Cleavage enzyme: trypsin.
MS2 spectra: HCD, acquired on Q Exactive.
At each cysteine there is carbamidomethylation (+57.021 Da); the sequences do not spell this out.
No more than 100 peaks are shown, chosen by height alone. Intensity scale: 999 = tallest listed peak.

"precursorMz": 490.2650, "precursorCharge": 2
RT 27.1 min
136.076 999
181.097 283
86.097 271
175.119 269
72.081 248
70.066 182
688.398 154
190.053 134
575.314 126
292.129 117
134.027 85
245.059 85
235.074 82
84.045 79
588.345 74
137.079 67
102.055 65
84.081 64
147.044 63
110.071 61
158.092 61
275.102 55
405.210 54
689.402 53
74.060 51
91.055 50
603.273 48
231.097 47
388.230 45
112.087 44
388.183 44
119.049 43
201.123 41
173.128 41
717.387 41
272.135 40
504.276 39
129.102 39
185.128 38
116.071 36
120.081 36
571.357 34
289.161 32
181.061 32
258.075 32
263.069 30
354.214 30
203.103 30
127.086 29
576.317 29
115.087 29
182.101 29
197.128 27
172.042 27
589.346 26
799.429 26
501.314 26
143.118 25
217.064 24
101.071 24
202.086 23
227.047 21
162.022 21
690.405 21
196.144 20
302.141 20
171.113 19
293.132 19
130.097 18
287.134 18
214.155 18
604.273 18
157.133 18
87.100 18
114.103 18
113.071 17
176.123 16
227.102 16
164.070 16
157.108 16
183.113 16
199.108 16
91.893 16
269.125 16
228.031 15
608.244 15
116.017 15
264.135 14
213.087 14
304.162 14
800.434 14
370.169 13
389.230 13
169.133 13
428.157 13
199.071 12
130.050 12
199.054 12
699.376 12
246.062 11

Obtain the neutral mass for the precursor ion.
Mass (neutral) 978.515 Da, computed as (m/z − 1.00728) × 2.

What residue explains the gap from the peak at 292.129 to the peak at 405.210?
Between the peaks lies a gap of 113.081, matching leucine or isoleucine (L/I), for which the residue mass is 113.084.

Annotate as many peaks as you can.
imm(V) = 72.08, imm(T) = 74.06, imm(Q-NH3) = 84.05, imm(L/I) = 86.10, imm(L/I) isotope = 87.10, imm(Q) = 101.07, imm(R-NH3) = 112.09, imm(Y) = 136.08, imm(Y) isotope = 137.08, internal AV-CO = 143.12, y1-H2O+ = 157.11, internal LA-CO = 157.13, y1-NH3+ = 158.09, internal AV = 171.11, internal VT-CO = 173.13, y1+ = 175.12, y1+ isotope = 176.12, internal VT-H2O = 183.11, internal LA = 185.13, internal VT = 201.12, internal TQ[+0.9840]-CO = 203.10, internal TQ[+0.9840]-H2O = 213.09, internal TQ[+0.9840] = 231.10, a2+ = 264.14, b2-NH3+ = 275.10, y2-NH3+ = 287.13, b2+ = 292.13, b2+ isotope = 293.13, y2+ = 304.16, b3-NH3+ = 388.18, b3+ = 405.21, y4+ = 504.28, b5+ = 575.31, b5+ isotope = 576.32, y6+ = 688.40, y6+ isotope = 689.40, y6+ 2nd isotope = 690.41, y7-NH3+ = 799.43, y7-NH3+ isotope = 800.43

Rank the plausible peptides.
{"YQLAVTQ[+0.9840]R": "99%"}

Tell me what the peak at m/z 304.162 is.
The peak at m/z 304.162 is the ion y2+, which here means the last 2 residues (QR), charge 1+.